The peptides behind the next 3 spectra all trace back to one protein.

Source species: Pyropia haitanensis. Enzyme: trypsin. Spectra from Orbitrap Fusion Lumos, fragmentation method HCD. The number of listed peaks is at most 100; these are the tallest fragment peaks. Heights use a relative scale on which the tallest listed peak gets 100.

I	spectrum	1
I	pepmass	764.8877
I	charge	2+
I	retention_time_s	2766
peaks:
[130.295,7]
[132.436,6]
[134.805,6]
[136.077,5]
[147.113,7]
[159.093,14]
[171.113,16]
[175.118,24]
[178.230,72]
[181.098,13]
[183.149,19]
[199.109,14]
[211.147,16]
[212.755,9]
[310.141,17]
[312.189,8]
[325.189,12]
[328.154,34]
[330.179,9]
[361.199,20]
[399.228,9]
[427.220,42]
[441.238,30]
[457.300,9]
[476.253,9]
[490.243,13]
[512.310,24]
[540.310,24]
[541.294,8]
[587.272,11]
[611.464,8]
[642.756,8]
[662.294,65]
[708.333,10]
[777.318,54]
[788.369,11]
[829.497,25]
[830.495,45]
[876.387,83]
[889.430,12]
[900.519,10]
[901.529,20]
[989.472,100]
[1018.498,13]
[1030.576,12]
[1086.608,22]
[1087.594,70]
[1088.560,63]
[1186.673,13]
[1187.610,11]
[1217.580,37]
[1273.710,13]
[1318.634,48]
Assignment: LPTEVLVDGDEWR [0.99]
Identified fragments: 159.093: Imm-W, 171.113: PT-28 internal, 175.118: y(1), 181.098: PT-18 internal, 183.149: a(2), 199.109: PT internal, 211.147: b(2), 310.141: PTE-18 internal, 312.189: b(3), 328.154: PTE internal, 361.199: y(2), 427.220: PTEV internal, 441.238: b(4), 490.243: y(3), 512.310: a(5), 540.310: b(5), 662.294: y(5), 708.333: y(12)(2+), 777.318: y(6), 876.387: y(7), 989.472: y(8), 1217.580: y(10), 1318.634: y(11)

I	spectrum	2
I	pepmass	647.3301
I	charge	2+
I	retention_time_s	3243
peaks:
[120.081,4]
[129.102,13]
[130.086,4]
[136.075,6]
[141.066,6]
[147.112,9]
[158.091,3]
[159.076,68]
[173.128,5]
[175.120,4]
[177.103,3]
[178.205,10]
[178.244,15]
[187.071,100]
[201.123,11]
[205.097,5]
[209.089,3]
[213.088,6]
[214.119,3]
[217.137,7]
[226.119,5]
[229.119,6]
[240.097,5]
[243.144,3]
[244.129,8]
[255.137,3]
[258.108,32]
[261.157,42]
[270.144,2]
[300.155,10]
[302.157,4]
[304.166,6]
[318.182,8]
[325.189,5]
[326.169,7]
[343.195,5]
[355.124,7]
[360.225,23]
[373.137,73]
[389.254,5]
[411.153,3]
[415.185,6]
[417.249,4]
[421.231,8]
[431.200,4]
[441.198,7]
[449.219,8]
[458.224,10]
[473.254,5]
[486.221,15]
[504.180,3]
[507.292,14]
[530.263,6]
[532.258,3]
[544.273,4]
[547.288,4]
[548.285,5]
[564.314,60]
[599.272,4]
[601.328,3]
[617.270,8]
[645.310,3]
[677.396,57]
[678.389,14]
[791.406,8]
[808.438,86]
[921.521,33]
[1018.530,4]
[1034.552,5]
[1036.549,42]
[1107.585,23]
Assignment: DAADIMLGFVNK [0.99]
Identified fragments: 120.081: Imm-F, 129.102: y(1)-18, 130.086: y(1)-17, 147.112: y(1), 159.076: a(2), 177.103: GF-28 internal, 187.071: b(2), 201.123: DI-28 internal, 205.097: GF internal, 214.119: VN internal, 229.119: DI internal, 240.097: b(3)-18, 243.144: y(2)-18, 244.129: y(2)-17, 258.108: b(3), 261.157: y(2), 300.155: ADI internal, 304.166: GFV internal, 318.182: LGF internal, 343.195: y(3)-17, 355.124: b(4)-18, 360.225: y(3), 373.137: b(4), 417.249: LGFV internal, 449.219: MLGF internal, 458.224: a(5), 486.221: b(5), 507.292: y(4), 547.288: y(5)-17, 564.314: y(5), 677.396: y(6), 791.406: y(7)-17, 808.438: y(7), 921.521: y(8), 1018.530: y(9)-18, 1036.549: y(9), 1107.585: y(10)

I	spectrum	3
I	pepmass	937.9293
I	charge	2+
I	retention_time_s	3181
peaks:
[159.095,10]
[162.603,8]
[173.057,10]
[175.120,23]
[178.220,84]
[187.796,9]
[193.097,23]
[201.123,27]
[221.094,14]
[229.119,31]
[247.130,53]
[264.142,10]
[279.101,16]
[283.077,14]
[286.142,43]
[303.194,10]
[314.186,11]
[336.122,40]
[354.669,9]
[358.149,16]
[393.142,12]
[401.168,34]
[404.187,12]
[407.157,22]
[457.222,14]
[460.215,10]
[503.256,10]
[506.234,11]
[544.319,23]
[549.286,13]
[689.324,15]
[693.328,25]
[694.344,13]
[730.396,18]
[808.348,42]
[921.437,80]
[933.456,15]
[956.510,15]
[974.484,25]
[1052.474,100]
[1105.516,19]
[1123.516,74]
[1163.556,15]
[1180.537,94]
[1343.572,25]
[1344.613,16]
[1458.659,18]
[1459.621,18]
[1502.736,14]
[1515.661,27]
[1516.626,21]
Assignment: KGQTYDDLMAGYDGLDI [0.99]
Identified fragments: 173.057: DG internal, 193.097: GY-28 internal, 221.094: GY internal, 229.119: y(2)-18, 247.130: y(2), 279.101: YD internal, 286.142: DGL internal, 314.186: b(3), 336.122: GYD internal, 393.142: GYDG internal, 401.168: DGLD internal, 407.157: AGYD internal, 693.328: b(6), 808.348: b(7), 921.437: b(8), 1052.474: b(9), 1105.516: b(10)-18, 1123.516: b(10), 1180.537: b(11), 1343.572: b(12), 1515.661: b(14)

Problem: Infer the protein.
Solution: Uncharacterized protein (I4F81_002914, A0ACC3BQP7, Pyropia yezoensis).

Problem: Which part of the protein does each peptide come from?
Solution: DAADIMLGFVNK (303-314), LPTEVLVDGDEWR (478-490), KGQTYDDLMAGYDGLDI (494-510).

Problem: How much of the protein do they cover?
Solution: The sequence coverage is 42 of 510 residues, equal to 8%.